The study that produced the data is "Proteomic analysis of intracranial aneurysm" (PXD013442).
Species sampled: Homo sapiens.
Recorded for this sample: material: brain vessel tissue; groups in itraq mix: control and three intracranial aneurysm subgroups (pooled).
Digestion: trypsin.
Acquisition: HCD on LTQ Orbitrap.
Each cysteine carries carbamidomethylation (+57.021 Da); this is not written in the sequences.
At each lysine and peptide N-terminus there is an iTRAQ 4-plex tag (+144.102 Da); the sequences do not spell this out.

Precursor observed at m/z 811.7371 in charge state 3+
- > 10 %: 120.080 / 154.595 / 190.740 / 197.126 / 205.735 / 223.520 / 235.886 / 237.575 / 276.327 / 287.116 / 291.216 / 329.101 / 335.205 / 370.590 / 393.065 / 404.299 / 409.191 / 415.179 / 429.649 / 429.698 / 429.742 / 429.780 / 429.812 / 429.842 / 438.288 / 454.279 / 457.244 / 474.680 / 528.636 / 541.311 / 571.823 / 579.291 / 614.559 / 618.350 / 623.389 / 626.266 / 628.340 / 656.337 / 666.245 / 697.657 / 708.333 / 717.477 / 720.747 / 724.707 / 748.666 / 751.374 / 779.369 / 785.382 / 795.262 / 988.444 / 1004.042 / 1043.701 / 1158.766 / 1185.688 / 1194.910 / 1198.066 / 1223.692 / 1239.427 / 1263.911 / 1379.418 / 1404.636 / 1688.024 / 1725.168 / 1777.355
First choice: TAFDEAIAELDTLNEDSYK - 90%
Formula: C101[13C]6H165N23[15N]2O39 | Precursor mass error: +2.3 ppm | Explained intensity: 35% | Bond coverage: 8 of 18 | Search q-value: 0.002 | Protein: 14-3-3 protein theta (YWHAQ, P27348) | Precursor neutral mass: 2432.189 Da | Residues the ladder does not order: T1-D4, I7-N14
Fragment matches: 291.216: y1, 454.279: y2, 541.311: y3, 656.337: y4, 785.382: y5, 579.291: b4, 708.333: b5, 779.369: b6, 751.374: a6, 120.080: immonium F